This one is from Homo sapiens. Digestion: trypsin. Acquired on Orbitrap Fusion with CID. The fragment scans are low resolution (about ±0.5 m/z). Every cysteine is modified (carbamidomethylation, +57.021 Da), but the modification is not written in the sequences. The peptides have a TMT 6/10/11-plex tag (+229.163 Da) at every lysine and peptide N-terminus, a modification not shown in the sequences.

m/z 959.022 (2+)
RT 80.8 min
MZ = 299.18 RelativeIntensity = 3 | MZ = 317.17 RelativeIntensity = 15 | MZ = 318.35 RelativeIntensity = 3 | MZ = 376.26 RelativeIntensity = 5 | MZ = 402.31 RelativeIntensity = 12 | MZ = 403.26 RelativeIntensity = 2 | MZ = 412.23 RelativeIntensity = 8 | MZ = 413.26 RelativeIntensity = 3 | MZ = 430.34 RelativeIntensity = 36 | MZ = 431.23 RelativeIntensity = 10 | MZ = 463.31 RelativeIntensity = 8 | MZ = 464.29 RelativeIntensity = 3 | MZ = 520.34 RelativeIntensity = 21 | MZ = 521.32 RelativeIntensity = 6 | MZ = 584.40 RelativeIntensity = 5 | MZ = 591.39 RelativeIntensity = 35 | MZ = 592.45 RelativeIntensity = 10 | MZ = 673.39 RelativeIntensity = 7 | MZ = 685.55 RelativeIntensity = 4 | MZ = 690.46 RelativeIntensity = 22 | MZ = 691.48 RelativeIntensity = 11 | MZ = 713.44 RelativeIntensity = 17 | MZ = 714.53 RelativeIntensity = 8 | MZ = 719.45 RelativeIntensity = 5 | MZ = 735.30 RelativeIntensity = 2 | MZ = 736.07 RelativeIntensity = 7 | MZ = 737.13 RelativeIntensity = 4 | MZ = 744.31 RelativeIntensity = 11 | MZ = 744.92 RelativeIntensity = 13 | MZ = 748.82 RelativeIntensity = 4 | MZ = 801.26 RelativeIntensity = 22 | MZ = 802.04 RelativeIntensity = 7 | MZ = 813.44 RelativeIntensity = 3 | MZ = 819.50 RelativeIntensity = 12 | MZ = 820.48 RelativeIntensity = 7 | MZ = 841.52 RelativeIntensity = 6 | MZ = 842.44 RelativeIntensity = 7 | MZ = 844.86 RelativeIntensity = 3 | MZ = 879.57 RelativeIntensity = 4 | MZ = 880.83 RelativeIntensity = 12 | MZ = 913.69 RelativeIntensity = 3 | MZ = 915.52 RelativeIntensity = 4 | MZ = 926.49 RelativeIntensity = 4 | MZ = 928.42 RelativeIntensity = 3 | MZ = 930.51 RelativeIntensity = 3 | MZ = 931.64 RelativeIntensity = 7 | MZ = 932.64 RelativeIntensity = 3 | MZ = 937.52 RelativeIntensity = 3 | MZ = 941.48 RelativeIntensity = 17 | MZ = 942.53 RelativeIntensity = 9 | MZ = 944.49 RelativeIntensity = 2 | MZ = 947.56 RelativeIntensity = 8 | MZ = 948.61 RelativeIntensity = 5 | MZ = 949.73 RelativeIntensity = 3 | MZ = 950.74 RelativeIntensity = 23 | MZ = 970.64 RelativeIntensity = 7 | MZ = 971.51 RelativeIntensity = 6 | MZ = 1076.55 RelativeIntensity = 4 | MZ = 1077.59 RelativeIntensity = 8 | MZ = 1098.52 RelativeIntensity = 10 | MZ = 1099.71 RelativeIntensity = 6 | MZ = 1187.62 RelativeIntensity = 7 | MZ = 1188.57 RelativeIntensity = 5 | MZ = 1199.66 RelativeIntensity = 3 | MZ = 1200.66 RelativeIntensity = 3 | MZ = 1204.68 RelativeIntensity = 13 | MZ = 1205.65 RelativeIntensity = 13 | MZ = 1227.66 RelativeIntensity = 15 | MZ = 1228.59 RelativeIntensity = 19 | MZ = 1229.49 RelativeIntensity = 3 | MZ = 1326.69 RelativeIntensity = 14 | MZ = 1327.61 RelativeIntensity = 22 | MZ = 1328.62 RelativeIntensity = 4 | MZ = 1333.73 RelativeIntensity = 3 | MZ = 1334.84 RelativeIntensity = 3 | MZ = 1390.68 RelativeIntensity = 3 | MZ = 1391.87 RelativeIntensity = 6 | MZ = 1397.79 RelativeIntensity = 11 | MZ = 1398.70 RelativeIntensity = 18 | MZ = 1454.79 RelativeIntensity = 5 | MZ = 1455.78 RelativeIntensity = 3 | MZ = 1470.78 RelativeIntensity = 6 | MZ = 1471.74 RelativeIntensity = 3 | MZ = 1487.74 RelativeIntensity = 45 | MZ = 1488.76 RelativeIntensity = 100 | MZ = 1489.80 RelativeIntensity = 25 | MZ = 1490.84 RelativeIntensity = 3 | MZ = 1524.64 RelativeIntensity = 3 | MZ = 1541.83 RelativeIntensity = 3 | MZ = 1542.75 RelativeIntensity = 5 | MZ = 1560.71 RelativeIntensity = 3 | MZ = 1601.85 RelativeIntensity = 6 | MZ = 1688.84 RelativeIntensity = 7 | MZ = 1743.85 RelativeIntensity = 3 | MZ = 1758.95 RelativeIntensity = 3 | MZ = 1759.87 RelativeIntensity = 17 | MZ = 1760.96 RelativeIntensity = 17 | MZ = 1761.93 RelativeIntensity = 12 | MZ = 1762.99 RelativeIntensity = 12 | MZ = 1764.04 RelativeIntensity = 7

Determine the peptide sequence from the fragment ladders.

The neutral mass is 1916.029 Da for the 2+ precursor at m/z 959.022.

y-ion ladder, read starting at the C-terminus, from H2O plus a proton (19.018):
y1 376.26: +357.24 = K(+229.16)
y2 463.31: +87.05 = S
y3 520.34: +57.03 = G
y4 591.39: +71.05 = A
y5 690.46: +99.07 = V
y6 819.50: +129.04 = E
y7 947.56: +128.06 = Q
y8 1076.55: +128.99 = E
y9 1204.68: +128.13 = Q
y10 1333.73: +129.05 = E
y11 1390.68: +56.95 = G
y12 1487.74: +97.06 = P
From the last y ion to the intact peptide (MH+): 429.30 = a gap that could be A + E, or L/I + S, or T + V, after taking off the terminal +229.16

b ions: N-terminus first, starting mass one proton (1.007):
b1 317.17: +316.16 = S with the terminal +229.16
b2 430.34: +113.17 = L/I
b4 584.40: +154.06 = a gap that could be G + P
b5 713.44: +129.04 = E
b6 841.52: +128.08 = Q
b7 970.64: +129.12 = E
b8 1098.52: +127.88 = Q
b9 1227.66: +129.14 = E
b10 1326.69: +99.03 = V
b11 1397.79: +71.10 = A
b12 1454.79: +57.00 = G
b13 1541.83: +87.04 = S
From the last b ion to the whole peptide (MH+, less water): 357.20 = K(+229.16)

The matching peptide is SLPGEQEQEVAGSK; 1916.026 Da is its calculated mass. Telling L from I takes more than these masses.

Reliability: very strong, 99%
Fragment assignments:
1487.74: y12+
430.34: b2+
591.39: y4+
690.46: y5+
801.26: y13++
520.34: y3+
713.44: b5+
1227.66: b9+
317.17: b1+
1326.69: b10+
1204.68: y9+
402.31: a2+
819.50: y6+
691.48: y5+ isotope
1397.79: b11+
744.31: y12++
431.23: b2+ isotope
592.45: y4+ isotope
1098.52: b8+
412.23: b2-H2O+
463.31: y2+
947.56: y7+
714.53: b5+ isotope
970.64: b7+
673.39: y5-NH3+
1187.62: y9-NH3+
820.48: y6+ isotope
521.32: y3+ isotope
1099.71: b8+ isotope
841.52: b6+
1470.78: y12-NH3+
948.61: y7+ isotope
376.26: y1+
584.40: b4+
1454.79: b12+
1188.57: y9-NH3+ isotope
1076.55: y8+
1471.74: y12-NH3+ isotope
930.51: y7-NH3+
1390.68: y11+
813.44: a6+
1455.78: b12+ isotope
1541.83: b13+
1333.73: y10+
464.29: y2+ isotope
1199.66: a9+